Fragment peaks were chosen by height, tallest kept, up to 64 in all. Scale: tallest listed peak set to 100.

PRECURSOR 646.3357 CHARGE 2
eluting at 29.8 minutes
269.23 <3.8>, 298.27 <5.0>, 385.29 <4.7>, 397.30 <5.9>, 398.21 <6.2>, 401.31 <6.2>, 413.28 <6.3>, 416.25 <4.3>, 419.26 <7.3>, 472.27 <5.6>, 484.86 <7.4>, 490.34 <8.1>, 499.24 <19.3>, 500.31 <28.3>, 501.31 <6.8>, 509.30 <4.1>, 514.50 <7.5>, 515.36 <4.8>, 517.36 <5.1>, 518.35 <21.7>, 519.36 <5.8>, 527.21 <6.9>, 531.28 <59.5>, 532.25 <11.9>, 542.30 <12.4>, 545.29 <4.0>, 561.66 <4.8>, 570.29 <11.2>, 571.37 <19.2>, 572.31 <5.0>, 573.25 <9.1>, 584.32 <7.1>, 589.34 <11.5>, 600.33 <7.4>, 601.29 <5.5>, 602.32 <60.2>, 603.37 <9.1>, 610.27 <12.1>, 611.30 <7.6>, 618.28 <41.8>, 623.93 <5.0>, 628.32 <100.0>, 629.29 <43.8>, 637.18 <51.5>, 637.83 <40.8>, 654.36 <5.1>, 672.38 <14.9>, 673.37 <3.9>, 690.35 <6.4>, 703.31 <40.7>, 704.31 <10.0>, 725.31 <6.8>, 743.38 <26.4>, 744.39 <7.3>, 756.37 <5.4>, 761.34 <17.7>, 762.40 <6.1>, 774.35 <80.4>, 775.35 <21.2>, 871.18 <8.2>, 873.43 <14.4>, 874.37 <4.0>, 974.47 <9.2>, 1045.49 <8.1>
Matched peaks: b4-H2O 401.31, y4-H2O 416.25, b4 419.26, a5 490.34, b5-H2O 500.31, b5-H2O+i 501.31, b5 518.35, b5+i 519.36, y5 531.28, y5+i 532.25, b6-H2O 571.37, b6-H2O+i 572.31, y6-H2O 584.32, b6 589.34, y6 602.32, y6+i 603.37, p-H2O(2+) 637.18, b7-H2O 672.38, b7-H2O+i 673.37, b7 690.35, y7 703.31, y7+i 704.31, b8-H2O 743.38, b8-H2O+i 744.39, y8-H2O 756.37, b8 761.34, b8+i 762.40, y8 774.35, y8+i 775.35, y9 873.43, y9+i 874.37, y10 974.47, y11 1045.49
Shortlist:
* VFATVATAPDGSR (99%)
Modified residues: none
Theoretical neutral mass: 1290.6568 Da
Bonds covered: 7 of 12
From protein: Uncharacterized protein (CHLRE_07g326100v5, A8IHS0)
Residues: 341-353
Measured neutral mass: 1290.657 Da
Order not fixed by the main ion series: V1-F2, P9-R13

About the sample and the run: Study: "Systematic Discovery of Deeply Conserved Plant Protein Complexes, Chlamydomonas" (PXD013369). Source organism: Chlamydomonas reinhardtii. Conditions of this sample: run type: fraction series; material: whole cells; fraction: 50. Digestion of the proteins employed trypsin. Fragmentation: CID. Fragment tolerance: 0.5 m/z.